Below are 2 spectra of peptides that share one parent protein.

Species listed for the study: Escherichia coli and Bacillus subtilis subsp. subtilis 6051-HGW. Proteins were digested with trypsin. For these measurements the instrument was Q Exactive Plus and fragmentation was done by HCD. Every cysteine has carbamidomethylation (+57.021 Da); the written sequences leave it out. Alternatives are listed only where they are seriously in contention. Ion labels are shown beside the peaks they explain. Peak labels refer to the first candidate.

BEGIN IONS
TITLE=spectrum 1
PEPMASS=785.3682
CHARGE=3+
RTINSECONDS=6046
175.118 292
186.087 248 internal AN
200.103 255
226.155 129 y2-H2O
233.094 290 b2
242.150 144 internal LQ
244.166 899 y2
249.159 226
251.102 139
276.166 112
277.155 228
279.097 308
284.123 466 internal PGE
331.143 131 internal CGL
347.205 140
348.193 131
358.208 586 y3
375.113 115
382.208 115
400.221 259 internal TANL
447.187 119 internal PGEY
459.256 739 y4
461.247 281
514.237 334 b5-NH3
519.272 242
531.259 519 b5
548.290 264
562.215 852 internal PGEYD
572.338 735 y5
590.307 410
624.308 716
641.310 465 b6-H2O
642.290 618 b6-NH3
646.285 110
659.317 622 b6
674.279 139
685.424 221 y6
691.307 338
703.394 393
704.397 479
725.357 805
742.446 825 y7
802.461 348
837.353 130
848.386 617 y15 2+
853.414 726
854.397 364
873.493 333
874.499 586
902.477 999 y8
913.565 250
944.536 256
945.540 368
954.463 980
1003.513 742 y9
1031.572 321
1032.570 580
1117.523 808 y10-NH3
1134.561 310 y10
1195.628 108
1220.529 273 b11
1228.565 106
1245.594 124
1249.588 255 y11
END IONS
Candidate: MTANLQPGEYDMTCGLLTNPK (confidence 0.99)
Apparently also in the isolation window: YDANNIYLAAQYTQTYNATR/3 at m/z 785.37, with 175.118 -> y1, 276.166 -> y2, 279.097 -> b2, 347.205 -> y3, 461.247 -> y4, 624.308 -> y5, 691.307 -> b6, 725.357 -> y6, 853.414 -> y7, 954.463 -> y8

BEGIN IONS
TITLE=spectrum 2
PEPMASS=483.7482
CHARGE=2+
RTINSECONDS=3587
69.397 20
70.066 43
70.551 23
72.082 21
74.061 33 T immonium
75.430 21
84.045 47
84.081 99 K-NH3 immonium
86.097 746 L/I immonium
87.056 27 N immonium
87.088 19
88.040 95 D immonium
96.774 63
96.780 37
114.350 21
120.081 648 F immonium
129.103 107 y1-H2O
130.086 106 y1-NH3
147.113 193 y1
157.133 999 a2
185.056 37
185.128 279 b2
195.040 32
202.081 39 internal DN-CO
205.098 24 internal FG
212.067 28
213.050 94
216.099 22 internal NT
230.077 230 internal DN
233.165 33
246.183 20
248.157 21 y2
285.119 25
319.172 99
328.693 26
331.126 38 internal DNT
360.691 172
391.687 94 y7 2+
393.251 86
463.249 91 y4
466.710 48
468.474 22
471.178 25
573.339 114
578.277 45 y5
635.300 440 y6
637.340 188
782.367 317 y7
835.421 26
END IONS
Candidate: ALFGDNTTK (confidence 0.99)

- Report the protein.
  Iron uptake system component EfeO (efeO, Q8XAS6, Escherichia coli).

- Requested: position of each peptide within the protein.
  MTANLQPGEYDMTCGLLTNPK (90-110), ALFGDNTTK (222-230).

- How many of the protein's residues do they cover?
  30 out of 375 residues (8%).